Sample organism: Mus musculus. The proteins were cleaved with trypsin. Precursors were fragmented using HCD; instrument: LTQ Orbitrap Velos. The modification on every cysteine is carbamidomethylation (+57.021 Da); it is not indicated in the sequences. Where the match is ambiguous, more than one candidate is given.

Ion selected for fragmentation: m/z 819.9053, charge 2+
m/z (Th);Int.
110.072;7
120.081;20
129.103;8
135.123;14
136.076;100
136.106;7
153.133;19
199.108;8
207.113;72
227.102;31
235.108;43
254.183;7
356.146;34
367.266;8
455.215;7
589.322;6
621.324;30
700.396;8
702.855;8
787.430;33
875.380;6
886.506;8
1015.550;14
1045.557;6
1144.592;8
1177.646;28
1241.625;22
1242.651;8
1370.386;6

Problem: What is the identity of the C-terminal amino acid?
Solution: Lysine, written K.

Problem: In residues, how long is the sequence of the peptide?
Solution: Residue count: 14.

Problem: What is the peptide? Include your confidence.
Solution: {"SFYPEEVSSM[+15.9949]VLTK[+6.0201]": "99%"}

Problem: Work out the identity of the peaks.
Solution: 120.08 [immonium F]; 135.12 [y1-H2O]; 136.08 [immonium Y]; 136.11 [y1-NH3]; 153.13 [y1]; 199.11 [int. PE-CO]; 207.11 [a2]; 227.10 [int. PE]; 235.11 [b2]; 254.18 [y2]; 356.15 [int. PEE]; 367.27 [y3]; 455.22 [int. PEEV]; 589.32 [y11-CH4SO 2+]; 621.32 [y11 2+]; 700.40 [y6]; 702.86 [y12 2+]; 787.43 [y7]; 886.51 [y8]; 1015.55 [y9]; 1144.59 [y10]; 1177.65 [y11-CH4SO]; 1241.63 [y11]

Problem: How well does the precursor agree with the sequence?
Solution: By calculation the m/z is 819.9050, which means an error of +0.4 ppm.

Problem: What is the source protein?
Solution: Heat shock cognate 71 kDa protein (Hspa8, P63017), residues 113 to 126.